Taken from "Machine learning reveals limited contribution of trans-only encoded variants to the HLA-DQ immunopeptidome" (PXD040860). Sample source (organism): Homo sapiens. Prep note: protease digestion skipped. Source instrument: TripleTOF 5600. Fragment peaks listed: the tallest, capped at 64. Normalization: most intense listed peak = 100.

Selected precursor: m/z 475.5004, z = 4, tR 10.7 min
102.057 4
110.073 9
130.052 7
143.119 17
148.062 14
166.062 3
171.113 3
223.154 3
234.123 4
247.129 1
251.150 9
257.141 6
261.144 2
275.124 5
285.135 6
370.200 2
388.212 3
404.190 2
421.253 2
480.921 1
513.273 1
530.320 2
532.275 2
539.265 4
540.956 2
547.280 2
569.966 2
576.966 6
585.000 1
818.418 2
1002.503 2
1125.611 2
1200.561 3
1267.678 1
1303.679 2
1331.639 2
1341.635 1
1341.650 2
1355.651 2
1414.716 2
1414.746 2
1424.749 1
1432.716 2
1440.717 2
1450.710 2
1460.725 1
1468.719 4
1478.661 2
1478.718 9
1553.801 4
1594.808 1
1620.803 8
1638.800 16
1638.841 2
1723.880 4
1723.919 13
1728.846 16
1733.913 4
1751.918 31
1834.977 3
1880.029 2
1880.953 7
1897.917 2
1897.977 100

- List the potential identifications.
  GIIHHFKTM(ox)HRYTLE
Match confidence: very strong, 99%
Other candidates: none in contention

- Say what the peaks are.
  148.062  y1
261.144  y2
818.418  y6
1341.650  y10
1478.718  y11
539.265  y12^3
1728.846  y13
576.966  y13^3
171.113  b2
421.253  b4
513.273  b12^3
1638.841  b13
1751.918  b14
130.052  y1-18
1002.503  y8-64
1414.716  y11-64
1460.725  y11-18
532.275  b9-18^2
1620.803  b13-18
1733.913  b14-18
143.119  a2
1723.919  a14
388.212  int(IHH)
110.073  imm H

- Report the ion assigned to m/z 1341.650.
  Ion y10 is the peak at m/z 1341.650: the last 10 residues (FKTMHRYTLE), charge 1+.

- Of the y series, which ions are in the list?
  y1, y2, y6, y10, y11, y12 and y13.

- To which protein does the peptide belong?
  Tumor necrosis factor alpha-induced protein 3 (TNFAIP3, P21580), residues 35 to 49.